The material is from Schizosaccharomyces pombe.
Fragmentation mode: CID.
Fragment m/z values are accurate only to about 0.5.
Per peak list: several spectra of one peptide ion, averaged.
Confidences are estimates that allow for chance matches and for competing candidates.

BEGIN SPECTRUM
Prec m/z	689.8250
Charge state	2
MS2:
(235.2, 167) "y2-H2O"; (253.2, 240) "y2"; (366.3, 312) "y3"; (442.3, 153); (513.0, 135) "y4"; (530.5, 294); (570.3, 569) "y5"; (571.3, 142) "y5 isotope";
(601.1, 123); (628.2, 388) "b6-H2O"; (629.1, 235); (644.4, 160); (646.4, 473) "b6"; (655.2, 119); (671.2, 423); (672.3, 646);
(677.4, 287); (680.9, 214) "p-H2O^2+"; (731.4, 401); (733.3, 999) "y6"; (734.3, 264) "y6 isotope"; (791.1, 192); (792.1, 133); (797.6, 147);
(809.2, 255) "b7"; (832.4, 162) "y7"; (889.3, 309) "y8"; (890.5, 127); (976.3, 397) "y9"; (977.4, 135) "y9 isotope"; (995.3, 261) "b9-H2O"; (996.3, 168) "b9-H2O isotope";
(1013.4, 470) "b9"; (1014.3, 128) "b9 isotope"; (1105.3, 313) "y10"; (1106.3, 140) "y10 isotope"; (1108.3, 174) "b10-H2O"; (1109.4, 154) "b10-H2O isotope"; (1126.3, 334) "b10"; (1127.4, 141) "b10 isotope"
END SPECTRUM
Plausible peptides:
* WSESGVYGFLPH, 99%
Explained intensity: 68%
Bond coverage: 9 of 11
Protein match: Protein rds1 (rds1, P53693)
Protein positions: 169-180
Taxon: Schizosaccharomyces pombe
Order not fixed by the main ion series: W1-S2, P11-H12